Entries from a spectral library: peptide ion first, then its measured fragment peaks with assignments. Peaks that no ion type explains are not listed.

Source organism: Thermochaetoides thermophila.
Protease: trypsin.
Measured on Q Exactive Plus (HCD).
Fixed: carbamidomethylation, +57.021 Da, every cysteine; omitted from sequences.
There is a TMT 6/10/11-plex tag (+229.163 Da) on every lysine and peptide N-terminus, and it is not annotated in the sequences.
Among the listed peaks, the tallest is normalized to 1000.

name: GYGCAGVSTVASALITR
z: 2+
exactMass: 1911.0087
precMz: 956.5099
peakList:
  136.075: 301  # immonium Y
  175.118: 500  # y1
  230.169: 1000  # whole tag
  287.190: 351  # b1
  422.259: 241  # a2
  450.253: 313  # b2
  667.305: 274  # b4
  738.342: 256  # b5
  795.363: 374  # b6
  894.426: 485  # b7
  947.505: 380  # parent-H2O^2+
  948.004: 493  # parent-NH3^2+
  981.458: 211  # b8
  1018.590: 436  # y10
  1174.679: 398  # y12
  1245.712: 245  # y13
  1252.616: 198  # b11
  1410.676: 201  # b13
  1462.768: 335  # y15
ID confidence: very strong

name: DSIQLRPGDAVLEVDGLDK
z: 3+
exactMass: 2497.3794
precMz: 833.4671
peakList:
  230.170: 452  # whole tag
  345.196: 124  # b1
  376.275: 640  # y1
  471.781: 148  # b6^2+
  491.302: 141  # y2
  517.318: 94  # a3
  606.332: 1000  # b9^2+
  661.408: 578  # y4
  673.367: 108  # b4
  691.384: 132  # b11^2+
  747.927: 141  # b12^2+
  776.434: 309  # y5
  812.448: 429  # b13^2+
  827.464: 123  # parent-H2O^3+
  827.797: 229  # parent-NH3^3+
  861.983: 153  # b14^2+
  875.503: 154  # y6
  919.495: 720  # b15^2+
  925.529: 190  # b6-NH3
  948.002: 119  # b16^2+
  1004.546: 220  # y7
  1062.062: 406  # b18^2+
  1077.602: 177  # y18^2+
  1117.631: 112  # y8
  1287.733: 254  # y10
ID confidence: very strong

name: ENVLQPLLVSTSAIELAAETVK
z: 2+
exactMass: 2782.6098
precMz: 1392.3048
peakList:
  230.169: 85  # whole tag
  359.211: 62  # b1
  376.274: 165  # y1
  473.254: 143  # b2
  475.343: 77  # y2
  544.327: 156  # a3
  572.322: 274  # b3
  576.389: 166  # y3
  657.412: 48  # a4
  685.406: 504  # b4
  705.432: 104  # y4
  776.470: 140  # y5
  785.469: 130  # a5
  796.437: 28  # b5-NH3
  813.465: 1000  # b5
  847.505: 134  # y6
  910.518: 39  # b6
  960.593: 97  # y7
  995.610: 25  # a7
  1023.600: 157  # b7
  1041.098: 30  # y18-H2O^2+
  1089.631: 121  # y8
  1136.683: 191  # b8
  1202.713: 56  # y9
  1235.750: 164  # b9
  1273.751: 55  # y10
  1360.788: 82  # y11
  1383.305: 57  # parent-H2O^2+
  1383.800: 151  # parent-NH3^2+
  1461.836: 61  # y12
  1548.865: 159  # y13
  1647.931: 56  # y14
  1761.029: 24  # y15
  1971.152: 25  # y17
ID confidence: very strong